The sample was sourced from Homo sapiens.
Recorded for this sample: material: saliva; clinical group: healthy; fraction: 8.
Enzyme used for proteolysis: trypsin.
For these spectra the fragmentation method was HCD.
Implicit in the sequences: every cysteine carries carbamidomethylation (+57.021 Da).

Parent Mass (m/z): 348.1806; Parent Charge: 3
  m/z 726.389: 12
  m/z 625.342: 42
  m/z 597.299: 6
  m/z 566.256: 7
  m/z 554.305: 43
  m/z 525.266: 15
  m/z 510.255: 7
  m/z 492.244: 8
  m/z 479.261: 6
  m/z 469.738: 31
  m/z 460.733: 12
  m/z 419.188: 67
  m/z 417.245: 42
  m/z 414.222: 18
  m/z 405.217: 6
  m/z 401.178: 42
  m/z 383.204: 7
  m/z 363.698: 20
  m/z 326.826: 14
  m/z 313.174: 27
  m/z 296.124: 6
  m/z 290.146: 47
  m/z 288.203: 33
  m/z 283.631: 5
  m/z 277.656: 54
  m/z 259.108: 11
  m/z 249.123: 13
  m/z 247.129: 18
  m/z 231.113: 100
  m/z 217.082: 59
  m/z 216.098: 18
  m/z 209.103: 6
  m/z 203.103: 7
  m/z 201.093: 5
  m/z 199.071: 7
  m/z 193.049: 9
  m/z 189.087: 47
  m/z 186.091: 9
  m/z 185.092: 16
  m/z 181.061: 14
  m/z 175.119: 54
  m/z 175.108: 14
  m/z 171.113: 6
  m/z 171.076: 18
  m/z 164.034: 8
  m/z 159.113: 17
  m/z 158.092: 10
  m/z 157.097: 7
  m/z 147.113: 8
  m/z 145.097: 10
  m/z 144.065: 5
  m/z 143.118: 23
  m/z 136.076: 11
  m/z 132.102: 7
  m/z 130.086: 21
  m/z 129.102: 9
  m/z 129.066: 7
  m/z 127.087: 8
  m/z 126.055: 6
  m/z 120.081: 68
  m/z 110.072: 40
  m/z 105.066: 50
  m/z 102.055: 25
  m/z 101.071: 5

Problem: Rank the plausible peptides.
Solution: SQTTAHELR
Confidence: confident

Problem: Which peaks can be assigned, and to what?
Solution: 101.071 imm. Q | 102.055 imm. E | 110.072 imm. H | 158.092 y1-NH3 | 175.119 y1 | 199.071 b2-NH3 | 216.098 b2 | 277.656 y4++ | 288.203 y2 | 313.174 y5++ | 363.698 y6++ | 405.217 y7-H2O++ | 414.222 y7++ | 417.245 y3 | 469.738 y8-NH3++ | 554.305 y4 | 625.342 y5 | 726.389 y6

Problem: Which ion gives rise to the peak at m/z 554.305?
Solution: The ion y4 accounts for m/z 554.305: the last 4 residues (HELR), charge 1+.

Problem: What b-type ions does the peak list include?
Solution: b2.

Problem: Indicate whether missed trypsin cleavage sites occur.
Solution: The peptide contains none.